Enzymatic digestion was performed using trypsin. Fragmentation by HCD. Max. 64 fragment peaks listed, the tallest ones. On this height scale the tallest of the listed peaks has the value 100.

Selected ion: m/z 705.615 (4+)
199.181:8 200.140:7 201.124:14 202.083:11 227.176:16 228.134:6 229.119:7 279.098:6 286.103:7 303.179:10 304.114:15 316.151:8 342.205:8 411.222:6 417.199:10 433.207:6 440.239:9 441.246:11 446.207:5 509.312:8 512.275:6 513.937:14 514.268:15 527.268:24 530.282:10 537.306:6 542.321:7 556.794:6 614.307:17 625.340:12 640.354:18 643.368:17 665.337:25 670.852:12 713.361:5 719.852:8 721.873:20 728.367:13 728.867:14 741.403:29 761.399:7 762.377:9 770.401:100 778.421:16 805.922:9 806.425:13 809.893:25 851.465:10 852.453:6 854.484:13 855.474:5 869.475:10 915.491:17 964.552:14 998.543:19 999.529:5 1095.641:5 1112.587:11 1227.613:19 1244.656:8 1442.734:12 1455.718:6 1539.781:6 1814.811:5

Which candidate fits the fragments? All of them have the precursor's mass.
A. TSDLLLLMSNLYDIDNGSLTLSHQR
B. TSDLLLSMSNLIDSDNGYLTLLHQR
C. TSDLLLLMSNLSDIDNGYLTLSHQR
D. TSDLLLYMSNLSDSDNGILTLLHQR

Answer: A
Matched b and y ions stand at 19 for A, 7 for B, 11 for C and 9 for D.

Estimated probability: 99%
Annotation: 741.403 is y6, 809.893 is y14^2, 527.268 is y4, 1227.613 is y11, 998.543 is y9, 640.354 is y5, 643.368 is b6, 614.307 is y11^2, 304.114 is b3, 728.867 is y13^2 isotope, 728.367 is y13^2, 854.484 is y7, 670.852 is y12^2, 1112.587 is y10, 303.179 is y2, 417.199 is b4, 530.282 is b5, 869.475 is b8-18, 440.239 is y3, 719.852 is y13-17^2, 316.151 is internal-SDL, 342.205 is internal-DLL, 286.103 is b3-18, 556.794 is y10^2, 1455.718 is y13, 512.275 is b5-18, 446.207 is internal-LMSN